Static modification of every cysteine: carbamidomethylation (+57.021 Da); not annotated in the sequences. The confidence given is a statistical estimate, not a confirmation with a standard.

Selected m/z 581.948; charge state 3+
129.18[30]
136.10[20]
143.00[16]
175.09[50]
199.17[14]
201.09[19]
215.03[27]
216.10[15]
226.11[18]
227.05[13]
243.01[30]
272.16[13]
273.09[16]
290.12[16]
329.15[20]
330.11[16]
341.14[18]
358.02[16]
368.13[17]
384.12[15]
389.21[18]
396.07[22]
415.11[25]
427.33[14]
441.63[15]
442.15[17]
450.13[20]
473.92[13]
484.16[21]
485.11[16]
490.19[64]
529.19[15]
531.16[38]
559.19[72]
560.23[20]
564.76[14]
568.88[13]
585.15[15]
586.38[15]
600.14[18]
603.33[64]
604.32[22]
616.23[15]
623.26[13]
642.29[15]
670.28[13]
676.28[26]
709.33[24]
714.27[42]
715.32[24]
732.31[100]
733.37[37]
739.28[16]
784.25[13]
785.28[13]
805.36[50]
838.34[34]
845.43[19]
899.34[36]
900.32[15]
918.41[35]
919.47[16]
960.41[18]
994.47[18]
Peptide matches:
* GSNHYPQDIELTVDR	firm
Theoretical neutral mass: 1742.8224 Da | Explained intensity: 46% | Backbone bonds with an ion: 10 of 14 | From protein: AMP-dependent synthetase and ligase (Tery_2109, Q113H9) | Species: Trichodesmium erythraeum | Precursor neutral mass: 1742.822 Da
What each peak is:
imm. Y: 136.10
y1: 175.09
y2-18: 272.16
y2-17: 273.09
y2: 290.12
a4: 368.13
y3: 389.21
b4: 396.07
b8(2+): 450.13
y4: 490.19
a5: 531.16
b5: 559.19
b5 isotope: 560.23
y5: 603.33
y5 isotope: 604.32
y6: 732.31
y6 isotope: 733.37
b7: 784.25
y7: 845.43
b8: 899.34
b8 isotope: 900.32
y8: 960.41

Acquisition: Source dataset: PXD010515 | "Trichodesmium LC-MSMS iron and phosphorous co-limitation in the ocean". Sample species: Trichodesmium erythraeum IMS101. Conditions of this sample: strain: IMS101. Protease for the digest: trypsin. Spectra were acquired on Orbitrap Fusion. Fragment tolerance: 0.5 m/z.